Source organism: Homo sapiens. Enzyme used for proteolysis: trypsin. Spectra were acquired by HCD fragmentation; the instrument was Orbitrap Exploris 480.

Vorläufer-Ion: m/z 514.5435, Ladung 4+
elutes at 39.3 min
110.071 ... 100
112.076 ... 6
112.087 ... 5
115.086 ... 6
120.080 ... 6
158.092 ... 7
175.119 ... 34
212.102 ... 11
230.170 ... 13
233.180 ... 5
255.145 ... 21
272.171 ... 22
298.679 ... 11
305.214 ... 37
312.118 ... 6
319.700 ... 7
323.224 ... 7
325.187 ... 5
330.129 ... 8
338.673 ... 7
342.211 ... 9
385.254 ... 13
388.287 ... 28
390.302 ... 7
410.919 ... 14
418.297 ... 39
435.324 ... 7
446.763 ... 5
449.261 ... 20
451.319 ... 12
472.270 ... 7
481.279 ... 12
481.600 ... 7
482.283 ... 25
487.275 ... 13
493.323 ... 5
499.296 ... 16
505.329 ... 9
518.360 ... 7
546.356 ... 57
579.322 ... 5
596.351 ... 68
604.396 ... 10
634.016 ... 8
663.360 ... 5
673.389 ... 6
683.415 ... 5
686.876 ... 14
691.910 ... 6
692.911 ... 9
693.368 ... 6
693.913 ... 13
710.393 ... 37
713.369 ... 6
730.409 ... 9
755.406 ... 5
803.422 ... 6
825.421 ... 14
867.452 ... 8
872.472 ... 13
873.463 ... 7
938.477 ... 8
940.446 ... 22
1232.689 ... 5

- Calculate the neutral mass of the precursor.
  That works out to 2054.145 Da: (m/z − 1.00728) × 4.

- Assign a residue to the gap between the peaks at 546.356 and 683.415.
  With a residue mass of 137.059, histidine (H) matches the gap of 137.059.

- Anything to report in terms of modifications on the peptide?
  Yes. What should be reported: a TMTpro tag on the N-terminus and a TMTpro tag on K4.

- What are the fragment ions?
  110.071 -> imm H | 596.351 -> y5 | 546.356 -> b2 | 418.297 -> b1 | 305.214 -> intact tag | 710.393 -> y6 | 175.119 -> y1 | 940.446 -> y8 | 272.171 -> y2 | 255.145 -> y2-NH3 | 449.261 -> b6³⁺ | 499.296 -> y4 | 825.421 -> y7 | 410.919 -> b5³⁺ | 686.876 -> y9²⁺ | 487.275 -> b7³⁺ | 385.254 -> y3 | 298.679 -> y5²⁺ | 212.102 -> NP internal | 342.211 -> b3²⁺ | 730.409 -> b7²⁺ | 390.302 -> a1 | 518.360 -> a2 | 158.092 -> y1-NH3 | 673.389 -> b6²⁺ | 693.368 -> y6-NH3 | 112.087 -> imm R-NH3 | 755.406 -> y10²⁺ | 325.187 -> PNL internal | 663.360 -> K(tmtpro)DD internal | 683.415 -> b3 | 579.322 -> y5-NH3

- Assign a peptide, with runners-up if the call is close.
  (tmtpro)-LQHK(tmtpro)DDNPNLPR
Estimated probability: 99%

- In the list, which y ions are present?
  y1, y2, y3, y4, y5, y6, y7, y8, y9 and y10.

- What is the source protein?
  Albumin (ALB, P02768), residues 127 to 138.